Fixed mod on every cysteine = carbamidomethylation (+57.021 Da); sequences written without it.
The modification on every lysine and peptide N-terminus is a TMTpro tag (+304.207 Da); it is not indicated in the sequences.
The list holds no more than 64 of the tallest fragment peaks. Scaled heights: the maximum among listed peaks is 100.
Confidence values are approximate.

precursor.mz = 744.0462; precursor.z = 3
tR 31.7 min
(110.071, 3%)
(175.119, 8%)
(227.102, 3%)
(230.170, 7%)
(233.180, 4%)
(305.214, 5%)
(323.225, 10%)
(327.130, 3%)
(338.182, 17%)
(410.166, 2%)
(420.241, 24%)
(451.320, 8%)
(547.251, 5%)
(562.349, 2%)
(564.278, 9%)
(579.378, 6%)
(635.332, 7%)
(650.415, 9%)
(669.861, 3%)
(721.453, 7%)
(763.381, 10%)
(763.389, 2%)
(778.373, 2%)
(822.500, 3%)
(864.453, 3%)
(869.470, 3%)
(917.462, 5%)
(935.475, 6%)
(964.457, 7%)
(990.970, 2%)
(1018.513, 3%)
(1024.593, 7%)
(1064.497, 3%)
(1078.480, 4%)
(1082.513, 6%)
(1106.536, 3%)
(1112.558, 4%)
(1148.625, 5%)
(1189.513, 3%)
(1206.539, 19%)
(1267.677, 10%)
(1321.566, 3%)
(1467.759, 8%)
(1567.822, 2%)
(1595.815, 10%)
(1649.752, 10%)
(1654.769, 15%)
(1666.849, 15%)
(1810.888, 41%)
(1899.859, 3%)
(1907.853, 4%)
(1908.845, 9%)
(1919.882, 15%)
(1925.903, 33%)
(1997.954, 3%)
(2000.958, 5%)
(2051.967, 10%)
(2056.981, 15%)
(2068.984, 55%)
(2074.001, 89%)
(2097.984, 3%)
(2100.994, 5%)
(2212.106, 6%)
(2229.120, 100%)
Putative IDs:
- NTDQATM(ox)PDNTAAQK [highly likely, 90%]
PTMs: oxidation on M7
Elemental formula: C79[13C]14H154N22[15N]4O34S
Calculated mass: 2229.1193 Da
Precursor mass error: -1.1 ppm
Explained intensity: 12%
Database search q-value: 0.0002
Taxon: Rattus norvegicus
Order taken from the database: N1-D3, A5-T6, P8-N10
Peaks accounted for: 451.320 = y1+, 579.378 = y2+, 650.415 = y3+, 721.453 = y4+, 822.500 = y5+, 1148.625 = y8+, 1595.815 = y12+, 635.332 = b3+, 763.389 = b4+, 935.475 = b6+, 1082.513 = b7+, 562.349 = y2-NH3+, 917.462 = b6-H2O+, 1018.513 = b7-CH4SO+, 1064.497 = b7-H2O+, 305.214 = cleaved tag

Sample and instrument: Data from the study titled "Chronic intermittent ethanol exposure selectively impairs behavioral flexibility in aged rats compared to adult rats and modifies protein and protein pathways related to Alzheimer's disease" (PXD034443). The specimen is from Rattus norvegicus. The sample: material: hippocampus; time: young adult (8 weeks old at start); tmt mix: ethanol gavage and water gavage rats; fraction: 16. enzyme=trypsin. MS/MS acquired on Q Exactive HF.